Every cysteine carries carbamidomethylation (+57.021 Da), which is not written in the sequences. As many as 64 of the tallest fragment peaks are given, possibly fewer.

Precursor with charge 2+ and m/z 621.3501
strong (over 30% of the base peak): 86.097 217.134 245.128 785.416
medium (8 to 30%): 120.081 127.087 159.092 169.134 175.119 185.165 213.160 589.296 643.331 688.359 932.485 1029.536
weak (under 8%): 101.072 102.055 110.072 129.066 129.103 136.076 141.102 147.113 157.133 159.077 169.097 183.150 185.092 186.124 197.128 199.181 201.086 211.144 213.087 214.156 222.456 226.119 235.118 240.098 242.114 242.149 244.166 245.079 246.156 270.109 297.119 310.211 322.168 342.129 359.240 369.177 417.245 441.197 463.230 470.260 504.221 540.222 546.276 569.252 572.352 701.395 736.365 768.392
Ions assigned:
mz,ion
175.119,y1+ +R
417.245,y3+ +IE
589.296,y5+ +GD
688.359,y6+ +V
785.416,y7+ +P
932.485,y8+ +F
1029.536,y9+ +P
213.160,b2+ +VL
310.211,b3+ +P
768.392,y7-NH3+
185.165,a2+
169.134,internal-PV-CO
183.150,internal-LP-CO
197.128,internal-PV
211.144,internal-LP
217.134,internal-PF-CO
245.128,internal-PF
369.177,internal-PVGD
86.097,imm. L/I
102.055,imm. E
120.081,imm. F
Peptide candidates: {"VLPFPVGDIER": "99%"}
Mods: none
Molecular formula: C58H92N14O16
Theoretical neutral mass: 1240.6816 Da
Error: +3.3 ppm
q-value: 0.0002
Precursor neutral mass: 1240.686 Da
Residues whose order the peaks leave open: V1-L2, G7-D8, I9-E10

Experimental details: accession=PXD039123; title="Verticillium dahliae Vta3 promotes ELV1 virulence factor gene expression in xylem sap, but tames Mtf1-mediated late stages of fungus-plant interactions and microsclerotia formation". Organism of origin: Verticillium dahliae JR2. Sample conditions: strain: JR2; material: mycelium; medium: potato dextrose medium; time: 5 days growth; extract: GFP-Trap pull-down eluate. Digestion enzyme: trypsin. Instrument used: Q Exactive HF. The peak lists were processed by MaxQuant, which moves fragments of known charge to their 1+ m/z.